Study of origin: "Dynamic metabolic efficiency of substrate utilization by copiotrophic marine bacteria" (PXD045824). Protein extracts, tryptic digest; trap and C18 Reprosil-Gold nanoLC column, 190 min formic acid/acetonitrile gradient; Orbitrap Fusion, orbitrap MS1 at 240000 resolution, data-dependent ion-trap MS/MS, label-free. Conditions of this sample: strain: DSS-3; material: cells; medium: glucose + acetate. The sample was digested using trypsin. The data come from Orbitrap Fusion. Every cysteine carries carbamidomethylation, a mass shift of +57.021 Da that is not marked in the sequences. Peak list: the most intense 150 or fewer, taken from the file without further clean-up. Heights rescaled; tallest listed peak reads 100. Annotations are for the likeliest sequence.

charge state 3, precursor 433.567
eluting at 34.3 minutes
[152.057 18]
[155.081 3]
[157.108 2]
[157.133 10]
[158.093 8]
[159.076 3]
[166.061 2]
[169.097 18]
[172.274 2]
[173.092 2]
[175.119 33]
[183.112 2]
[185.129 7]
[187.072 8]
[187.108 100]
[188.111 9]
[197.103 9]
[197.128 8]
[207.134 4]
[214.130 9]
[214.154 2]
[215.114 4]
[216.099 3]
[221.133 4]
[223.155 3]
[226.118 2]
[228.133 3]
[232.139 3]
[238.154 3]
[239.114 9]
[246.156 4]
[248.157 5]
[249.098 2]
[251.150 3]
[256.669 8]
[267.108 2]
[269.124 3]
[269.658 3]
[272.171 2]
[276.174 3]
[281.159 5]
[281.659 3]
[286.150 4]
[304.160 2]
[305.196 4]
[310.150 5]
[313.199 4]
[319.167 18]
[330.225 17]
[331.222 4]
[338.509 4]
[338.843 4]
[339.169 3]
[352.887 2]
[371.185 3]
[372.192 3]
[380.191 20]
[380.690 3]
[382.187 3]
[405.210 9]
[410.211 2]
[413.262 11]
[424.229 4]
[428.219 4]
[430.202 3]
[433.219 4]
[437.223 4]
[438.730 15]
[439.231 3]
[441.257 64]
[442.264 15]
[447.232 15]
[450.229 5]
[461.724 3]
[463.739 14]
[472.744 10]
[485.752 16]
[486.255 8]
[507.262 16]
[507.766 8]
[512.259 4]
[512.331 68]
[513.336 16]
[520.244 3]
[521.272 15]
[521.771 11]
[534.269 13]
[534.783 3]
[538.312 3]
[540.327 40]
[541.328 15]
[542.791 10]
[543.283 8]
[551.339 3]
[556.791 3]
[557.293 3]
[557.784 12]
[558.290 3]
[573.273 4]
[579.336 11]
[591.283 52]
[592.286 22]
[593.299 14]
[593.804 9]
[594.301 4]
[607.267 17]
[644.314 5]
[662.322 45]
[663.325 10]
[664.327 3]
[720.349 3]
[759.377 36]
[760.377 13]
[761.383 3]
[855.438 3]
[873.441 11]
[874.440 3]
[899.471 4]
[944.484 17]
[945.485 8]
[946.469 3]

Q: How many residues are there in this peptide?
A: Residues: 13.

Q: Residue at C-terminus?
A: Arginine (R)

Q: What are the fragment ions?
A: 175.119 y1+, 232.139 y2+, 447.232 y4+, 534.269 y5+, 591.283 y6+, 662.322 y7+, 759.377 y8+, 380.191 y8++, 543.283 y11++, 214.130 b2+, 313.199 b3+, 441.257 b4+, 221.133 b4++, 540.327 b5+, 157.108 y1-H2O+, 158.093 y1-NH3+, 215.114 y2-NH3+, 430.202 y4-NH3+, 573.273 y6-H2O+, 644.314 y7-H2O+, 371.185 y8-H2O++, 534.783 y11-NH3++, 197.103 b2-NH3+, 424.229 b4-NH3+, 413.262 a4+, 512.331 a5+, 216.099 int. AGS, 226.118 int. PAG, 380.690 y8++ isotope, 442.264 b4+ isotope, 513.336 a5+ isotope, 541.328 b5+ isotope, 592.286 y6+ isotope, 663.325 y7+ isotope, 664.327 y7+ 2nd isotope, 760.377 y8+ isotope, 761.383 y8+ 2nd isotope

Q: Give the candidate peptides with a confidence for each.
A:
1) GRVQVPAGSQSGR (90%)

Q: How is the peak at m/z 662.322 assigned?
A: The ion observed at m/z 662.322 is y7+. It represents the last 7 residues (AGSQSGR), charge 1+.

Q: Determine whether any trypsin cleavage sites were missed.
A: Yes; the enzyme missed 1, after R2.